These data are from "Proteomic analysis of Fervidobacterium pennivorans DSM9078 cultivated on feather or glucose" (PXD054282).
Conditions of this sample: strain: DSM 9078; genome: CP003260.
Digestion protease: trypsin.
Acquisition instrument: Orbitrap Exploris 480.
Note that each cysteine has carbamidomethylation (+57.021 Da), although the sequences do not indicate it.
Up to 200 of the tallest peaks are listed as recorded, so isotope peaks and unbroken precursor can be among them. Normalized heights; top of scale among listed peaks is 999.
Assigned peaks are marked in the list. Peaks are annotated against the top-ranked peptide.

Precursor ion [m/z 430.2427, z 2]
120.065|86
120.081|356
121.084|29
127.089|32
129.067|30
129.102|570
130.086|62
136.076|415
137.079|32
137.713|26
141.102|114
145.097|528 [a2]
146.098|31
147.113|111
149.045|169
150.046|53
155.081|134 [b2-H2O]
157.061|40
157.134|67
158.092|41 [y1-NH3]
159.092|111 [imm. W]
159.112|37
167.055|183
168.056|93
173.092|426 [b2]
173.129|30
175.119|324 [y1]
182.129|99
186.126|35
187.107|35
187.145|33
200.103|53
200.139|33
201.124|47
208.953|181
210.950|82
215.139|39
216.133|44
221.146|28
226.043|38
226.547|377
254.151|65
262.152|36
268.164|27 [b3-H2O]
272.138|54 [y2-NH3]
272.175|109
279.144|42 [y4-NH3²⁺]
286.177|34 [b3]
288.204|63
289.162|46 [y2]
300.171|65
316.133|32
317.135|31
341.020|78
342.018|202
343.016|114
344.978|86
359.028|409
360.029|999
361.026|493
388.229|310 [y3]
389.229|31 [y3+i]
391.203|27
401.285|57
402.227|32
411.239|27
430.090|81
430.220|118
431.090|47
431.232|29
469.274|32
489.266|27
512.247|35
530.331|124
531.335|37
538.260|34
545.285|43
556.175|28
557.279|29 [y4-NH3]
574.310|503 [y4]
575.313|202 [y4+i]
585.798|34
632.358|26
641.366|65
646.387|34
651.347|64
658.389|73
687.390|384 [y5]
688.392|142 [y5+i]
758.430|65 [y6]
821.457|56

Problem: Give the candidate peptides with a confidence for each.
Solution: TALWVNR
Estimated confidence: 0.99

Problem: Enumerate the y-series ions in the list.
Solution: y1, y2, y3, y4, y5 and y6.

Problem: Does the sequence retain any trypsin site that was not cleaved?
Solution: No missed sites.